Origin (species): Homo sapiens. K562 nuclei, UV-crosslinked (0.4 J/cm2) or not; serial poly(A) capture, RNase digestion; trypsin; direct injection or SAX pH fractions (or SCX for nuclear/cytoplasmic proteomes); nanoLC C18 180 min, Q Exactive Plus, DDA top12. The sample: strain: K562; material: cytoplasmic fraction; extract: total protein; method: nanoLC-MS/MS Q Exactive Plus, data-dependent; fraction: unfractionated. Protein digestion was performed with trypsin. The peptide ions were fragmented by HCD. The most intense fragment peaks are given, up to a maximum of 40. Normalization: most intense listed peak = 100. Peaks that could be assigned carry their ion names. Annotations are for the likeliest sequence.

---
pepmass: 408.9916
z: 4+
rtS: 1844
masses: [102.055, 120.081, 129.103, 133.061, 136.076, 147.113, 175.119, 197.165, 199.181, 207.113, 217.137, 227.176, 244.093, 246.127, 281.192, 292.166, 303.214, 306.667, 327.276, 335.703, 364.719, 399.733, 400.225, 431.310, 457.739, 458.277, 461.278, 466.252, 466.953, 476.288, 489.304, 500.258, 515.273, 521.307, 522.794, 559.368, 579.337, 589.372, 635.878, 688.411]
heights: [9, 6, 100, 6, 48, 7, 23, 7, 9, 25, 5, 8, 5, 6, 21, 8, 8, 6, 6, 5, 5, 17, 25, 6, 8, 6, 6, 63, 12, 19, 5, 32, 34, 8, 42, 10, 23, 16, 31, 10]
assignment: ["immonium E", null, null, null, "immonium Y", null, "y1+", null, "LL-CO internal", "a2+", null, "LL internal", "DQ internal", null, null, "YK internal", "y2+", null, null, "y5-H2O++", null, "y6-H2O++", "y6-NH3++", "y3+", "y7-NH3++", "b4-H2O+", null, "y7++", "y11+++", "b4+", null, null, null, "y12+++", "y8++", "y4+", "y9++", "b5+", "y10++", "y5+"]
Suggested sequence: AYKLLLDQEQKKR (99%)
Modifications: none | Monoisotopic mass: 1631.9359 Da | Precursor error: +0.9 ppm | Explained intensity: 64% | Bond coverage: 11 of 12 | Protein: DnaJ homolog subfamily C member 8 (DNAJC8, O75937) | Neutral mass: 1631.937 Da